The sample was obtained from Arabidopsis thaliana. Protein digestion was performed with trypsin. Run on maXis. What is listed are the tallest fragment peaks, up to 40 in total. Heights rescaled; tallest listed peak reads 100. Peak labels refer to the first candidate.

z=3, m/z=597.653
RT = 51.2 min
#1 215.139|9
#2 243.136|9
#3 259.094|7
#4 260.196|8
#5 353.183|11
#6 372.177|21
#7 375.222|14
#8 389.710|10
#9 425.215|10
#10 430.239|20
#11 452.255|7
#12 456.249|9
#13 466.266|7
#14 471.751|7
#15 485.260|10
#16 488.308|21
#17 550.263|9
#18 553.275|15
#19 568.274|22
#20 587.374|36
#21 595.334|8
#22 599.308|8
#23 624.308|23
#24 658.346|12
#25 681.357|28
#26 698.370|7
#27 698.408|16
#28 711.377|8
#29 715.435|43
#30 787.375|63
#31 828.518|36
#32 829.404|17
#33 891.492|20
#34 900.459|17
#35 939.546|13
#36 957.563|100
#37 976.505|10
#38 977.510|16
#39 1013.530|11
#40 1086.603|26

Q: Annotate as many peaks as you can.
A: 787.38: y6 | 681.36: b6 | 624.31: y5 | 568.27: b5 | 891.49: b8 | 900.46: y7 | 553.28: y4 | 389.71: b7^2 | 425.22: y3 | 550.26: b5-18

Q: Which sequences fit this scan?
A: EHSTILPLLYAQYSR - 99%

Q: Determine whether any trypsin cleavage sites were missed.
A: The peptide contains none.

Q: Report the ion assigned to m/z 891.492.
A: At m/z 891.492 the ion is b8, which denotes the first 8 residues (EHSTILPL), charge 1+.

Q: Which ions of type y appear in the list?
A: y3, y4, y5, y6 and y7.

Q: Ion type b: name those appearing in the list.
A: b5, b6, b7 and b8.